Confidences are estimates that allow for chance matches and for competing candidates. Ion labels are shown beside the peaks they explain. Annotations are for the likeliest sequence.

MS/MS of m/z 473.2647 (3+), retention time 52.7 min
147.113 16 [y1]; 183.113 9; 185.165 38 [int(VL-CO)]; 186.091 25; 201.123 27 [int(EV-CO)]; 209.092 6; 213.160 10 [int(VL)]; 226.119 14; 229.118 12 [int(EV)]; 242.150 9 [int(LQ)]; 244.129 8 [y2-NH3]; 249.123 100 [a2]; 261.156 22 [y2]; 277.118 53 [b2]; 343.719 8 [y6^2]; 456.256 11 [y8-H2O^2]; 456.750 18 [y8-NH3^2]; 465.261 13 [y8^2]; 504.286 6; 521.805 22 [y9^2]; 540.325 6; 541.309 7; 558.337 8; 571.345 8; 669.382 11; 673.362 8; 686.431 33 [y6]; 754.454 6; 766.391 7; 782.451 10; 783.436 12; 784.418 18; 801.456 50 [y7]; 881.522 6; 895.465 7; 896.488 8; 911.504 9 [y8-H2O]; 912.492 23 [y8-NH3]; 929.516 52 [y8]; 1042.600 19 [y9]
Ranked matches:
  FEVLQDGRLVNK, 99%
Backbone bonds with an ion: 7 of 11; Protein match: Vanin 2 (VNN1, A0A5F5Q314); Observed mass: 1416.772 Da; Residues the ladder does not order: F1-E2, G7-V10

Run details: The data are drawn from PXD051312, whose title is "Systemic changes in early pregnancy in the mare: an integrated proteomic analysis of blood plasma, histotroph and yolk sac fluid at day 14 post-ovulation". Sample: Equus caballus. Digestion enzyme: trypsin. Spectra were acquired by HCD fragmentation.